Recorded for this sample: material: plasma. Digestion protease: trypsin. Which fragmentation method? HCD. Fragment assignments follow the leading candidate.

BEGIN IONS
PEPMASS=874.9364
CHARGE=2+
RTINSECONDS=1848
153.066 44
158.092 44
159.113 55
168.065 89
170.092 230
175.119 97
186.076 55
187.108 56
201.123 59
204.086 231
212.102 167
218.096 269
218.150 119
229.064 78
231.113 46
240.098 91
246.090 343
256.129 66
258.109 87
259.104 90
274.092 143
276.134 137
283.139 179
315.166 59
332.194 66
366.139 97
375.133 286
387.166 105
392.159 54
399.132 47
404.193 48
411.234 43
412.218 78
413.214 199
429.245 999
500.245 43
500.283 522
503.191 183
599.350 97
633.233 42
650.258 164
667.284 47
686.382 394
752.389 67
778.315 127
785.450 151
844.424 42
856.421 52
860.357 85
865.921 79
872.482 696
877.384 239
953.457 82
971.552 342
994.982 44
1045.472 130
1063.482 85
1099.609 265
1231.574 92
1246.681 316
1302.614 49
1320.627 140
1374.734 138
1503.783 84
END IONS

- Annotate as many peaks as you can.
  218.15 = y2 +AK, 332.19 = y3 +N, 429.25 = y4 +P, 500.28 = y5 +A, 599.35 = y6 +V, 686.38 = y7 +S, 785.45 = y8 +V, 872.48 = y9 +S, 971.55 = y10 +V, 1099.61 = y11 +Q, 1246.68 = y12 +F, 1374.73 = y13 +Q, 1503.78 = y14 +E, 752.39 = y14++, 246.09 = b2 +NM, 375.13 = b3 +E, 503.19 = b4 +Q, 650.26 = b5 +F, 778.32 = b6 +Q, 877.38 = b7 +V, 1063.48 = b9 +SV, 1320.63 = b12 +SVA, 201.12 = y2-NH3, 315.17 = y3-NH3, 411.23 = y4-H2O, 412.22 = y4-NH3, 229.06 = b2-NH3, 633.23 = b5-NH3, 860.36 = b7-NH3, 1045.47 = b9-H2O, 1231.57 = b11-H2O, 1302.61 = b12-H2O, 218.10 = a2, 865.92 = parent-H2O++, 159.11 = internal VS-CO, 187.11 = internal VS, 212.10 = internal PN, 240.10 = internal EQ-H2O, 258.11 = internal EQ, 276.13 = internal QF, 283.14 = internal APN, 404.19 = internal QFQ

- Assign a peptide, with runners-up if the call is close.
  NMEQFQVSVSVAPNAK [very strong]

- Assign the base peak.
  m/z 429.245 is identified as y4, representing the last 4 residues (PNAK), charge 1+.

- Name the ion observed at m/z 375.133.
  The ion at m/z 375.133 is b3, corresponding to the first 3 residues (NME), charge 1+.